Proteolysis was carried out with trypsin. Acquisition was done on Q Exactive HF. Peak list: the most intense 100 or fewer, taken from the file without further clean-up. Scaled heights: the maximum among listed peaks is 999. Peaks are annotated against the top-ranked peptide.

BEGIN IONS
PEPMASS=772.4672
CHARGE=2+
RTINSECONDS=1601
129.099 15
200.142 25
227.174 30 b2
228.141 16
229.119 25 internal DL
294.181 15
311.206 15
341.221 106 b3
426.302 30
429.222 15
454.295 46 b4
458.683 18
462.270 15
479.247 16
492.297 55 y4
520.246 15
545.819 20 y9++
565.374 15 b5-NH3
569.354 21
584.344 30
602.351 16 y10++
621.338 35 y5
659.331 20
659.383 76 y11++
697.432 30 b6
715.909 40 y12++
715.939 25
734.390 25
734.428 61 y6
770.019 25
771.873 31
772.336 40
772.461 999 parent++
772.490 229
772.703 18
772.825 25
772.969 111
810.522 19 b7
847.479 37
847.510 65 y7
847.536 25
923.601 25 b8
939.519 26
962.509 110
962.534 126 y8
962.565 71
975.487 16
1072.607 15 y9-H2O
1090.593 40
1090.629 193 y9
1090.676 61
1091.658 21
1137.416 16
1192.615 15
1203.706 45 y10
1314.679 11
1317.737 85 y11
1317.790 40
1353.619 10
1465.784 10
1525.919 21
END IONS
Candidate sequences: {"ILNLKDLLEAFVR": "50%", "LLNLKDLLEAFVR": "50%"}
These differ only by I and L, which have the same mass.
Precursor neutral mass: 1542.920 Da